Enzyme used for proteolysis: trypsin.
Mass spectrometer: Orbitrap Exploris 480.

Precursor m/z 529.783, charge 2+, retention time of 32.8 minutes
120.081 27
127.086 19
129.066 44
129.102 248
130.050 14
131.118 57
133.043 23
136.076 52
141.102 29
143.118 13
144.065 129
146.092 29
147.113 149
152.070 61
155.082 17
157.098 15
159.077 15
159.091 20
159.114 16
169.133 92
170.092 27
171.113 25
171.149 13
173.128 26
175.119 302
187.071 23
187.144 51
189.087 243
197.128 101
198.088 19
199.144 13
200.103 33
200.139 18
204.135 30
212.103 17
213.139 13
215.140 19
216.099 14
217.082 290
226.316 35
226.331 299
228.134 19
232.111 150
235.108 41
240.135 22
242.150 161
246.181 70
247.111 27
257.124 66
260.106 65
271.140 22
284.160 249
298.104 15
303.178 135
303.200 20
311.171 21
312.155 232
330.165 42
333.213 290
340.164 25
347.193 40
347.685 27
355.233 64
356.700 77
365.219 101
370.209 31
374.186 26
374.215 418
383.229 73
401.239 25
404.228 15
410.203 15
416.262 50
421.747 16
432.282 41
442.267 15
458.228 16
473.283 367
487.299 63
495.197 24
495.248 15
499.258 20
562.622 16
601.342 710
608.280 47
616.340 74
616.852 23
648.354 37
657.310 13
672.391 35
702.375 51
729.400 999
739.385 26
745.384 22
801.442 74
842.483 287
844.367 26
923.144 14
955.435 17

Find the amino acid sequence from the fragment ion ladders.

Charge 2+ and m/z 529.783 put the neutral mass of the precursor at 1057.551 Da.

Take water plus a proton (19.018) as the start and read the y series from the C-terminus:
y1 175.119: +156.101 = R
y2 303.178: +128.059 = Q
y3 374.215: +71.037 = A
y4 473.283: +99.068 = V
y5 601.342: +128.059 = Q
y6 729.400: +128.058 = Q
y7 842.483: +113.083 = L/I
Whole peptide (MH+) minus the last y ion: 216.08 = maybe D + T, or E + S; order not shown

b ions, from the N-terminus, starting at a proton (1.007):
b2 217.082: +216.075 = maybe D + T, or E + S; order not shown
b3 330.165: +113.083 = L/I
b4 458.228: +128.063 = Q

From these steps alone: [216.075]LQQVAQR. Mass does not tell L from I, so L stands for either.

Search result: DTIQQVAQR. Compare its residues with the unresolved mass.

The gap of 216.075 is DT, calculated 216.075.
Its calculated mass is 1057.552 Da, and the precursor gives 1057.551.

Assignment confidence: 99%
Fragment assignments: 175.119 -> y1, 303.178 -> y2, 374.215 -> y3, 473.283 -> y4, 601.342 -> y5, 729.400 -> y6, 842.483 -> y7, 421.747 -> y7^2, 217.082 -> b2, 330.165 -> b3, 458.228 -> b4, 312.155 -> b3-H2O, 189.087 -> a2, 143.118 -> internal-VA-CO, 171.113 -> internal-VA, 187.144 -> internal-TI-CO, 197.128 -> internal-TI-H2O, 200.103 -> internal-AQ, 200.139 -> internal-QV-CO, 215.140 -> internal-TI, 228.134 -> internal-QV, 242.150 -> internal-IQ, 257.124 -> internal-QQ, 370.209 -> internal-IQQ